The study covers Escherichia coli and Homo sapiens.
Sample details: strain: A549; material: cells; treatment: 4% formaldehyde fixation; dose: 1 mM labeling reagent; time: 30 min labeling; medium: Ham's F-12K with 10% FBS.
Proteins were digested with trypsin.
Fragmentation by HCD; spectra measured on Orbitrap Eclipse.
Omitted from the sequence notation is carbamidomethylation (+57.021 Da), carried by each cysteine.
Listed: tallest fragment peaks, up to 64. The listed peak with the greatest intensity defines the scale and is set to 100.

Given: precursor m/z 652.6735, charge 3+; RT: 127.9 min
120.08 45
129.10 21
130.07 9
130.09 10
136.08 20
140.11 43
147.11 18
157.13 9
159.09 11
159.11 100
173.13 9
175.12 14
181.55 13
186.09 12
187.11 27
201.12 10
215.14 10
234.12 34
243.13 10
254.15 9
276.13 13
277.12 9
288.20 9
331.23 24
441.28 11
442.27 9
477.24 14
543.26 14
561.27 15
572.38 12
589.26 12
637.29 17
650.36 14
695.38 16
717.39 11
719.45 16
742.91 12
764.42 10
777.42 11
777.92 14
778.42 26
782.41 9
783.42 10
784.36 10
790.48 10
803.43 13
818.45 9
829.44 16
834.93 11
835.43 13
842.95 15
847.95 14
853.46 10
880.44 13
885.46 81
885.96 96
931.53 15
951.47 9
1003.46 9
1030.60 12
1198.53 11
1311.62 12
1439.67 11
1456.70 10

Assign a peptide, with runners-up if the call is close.
SVTDSIRDEYAFLQK(+56.03)K - very likely, 90%

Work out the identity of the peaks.
147.11 y1, 331.23 y2, 572.38 y4, 719.45 y5, 790.48 y6, 777.42 y12++, 834.93 y13++, 885.46 y14++, 187.11 b2, 1003.46 b9, 129.10 y1-H2O, 130.09 y1-NH3, 441.28 y3-H2O, 442.27 y3-NH3, 159.11 a2, 120.08 imm(F), 136.08 imm(Y), 777.92 y12++ isotope, 778.42 y12++ 2nd isotope, 835.43 y13++ isotope, 885.96 y14++ isotope

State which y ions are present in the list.
y1, y2, y4, y5, y6, y12, y13 and y14.